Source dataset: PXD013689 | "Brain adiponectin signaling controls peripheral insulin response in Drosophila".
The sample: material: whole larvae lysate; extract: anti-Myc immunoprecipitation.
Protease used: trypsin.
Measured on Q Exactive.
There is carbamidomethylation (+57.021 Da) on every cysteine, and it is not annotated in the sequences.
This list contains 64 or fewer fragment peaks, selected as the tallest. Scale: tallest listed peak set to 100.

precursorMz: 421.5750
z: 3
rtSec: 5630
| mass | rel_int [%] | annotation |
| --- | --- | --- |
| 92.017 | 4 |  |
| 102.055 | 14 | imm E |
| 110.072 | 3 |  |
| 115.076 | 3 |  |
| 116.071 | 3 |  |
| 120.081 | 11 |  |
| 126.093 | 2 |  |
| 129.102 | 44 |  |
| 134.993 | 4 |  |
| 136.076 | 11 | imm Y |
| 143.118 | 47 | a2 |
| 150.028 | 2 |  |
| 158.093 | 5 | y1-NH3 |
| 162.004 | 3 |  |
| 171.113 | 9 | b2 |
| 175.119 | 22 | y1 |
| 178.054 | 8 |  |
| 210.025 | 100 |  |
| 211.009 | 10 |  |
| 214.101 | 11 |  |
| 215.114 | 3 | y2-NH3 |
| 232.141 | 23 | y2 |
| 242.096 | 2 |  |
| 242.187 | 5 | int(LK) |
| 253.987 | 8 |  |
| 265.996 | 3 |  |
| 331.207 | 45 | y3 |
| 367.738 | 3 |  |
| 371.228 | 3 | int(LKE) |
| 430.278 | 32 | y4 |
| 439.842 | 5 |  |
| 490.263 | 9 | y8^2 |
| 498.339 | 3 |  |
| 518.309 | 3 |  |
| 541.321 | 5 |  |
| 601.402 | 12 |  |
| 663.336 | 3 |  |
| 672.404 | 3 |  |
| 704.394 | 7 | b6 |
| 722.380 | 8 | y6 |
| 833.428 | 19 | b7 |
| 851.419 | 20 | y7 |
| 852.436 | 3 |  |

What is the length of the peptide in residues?
The peptide is 11 residues long.

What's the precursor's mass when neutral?
1261.703 Da, from (m/z − 1.00728) × 3.

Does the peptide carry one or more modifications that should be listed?
None to report.

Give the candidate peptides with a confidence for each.
GLLKEYEVVGR
Estimated confidence: 99%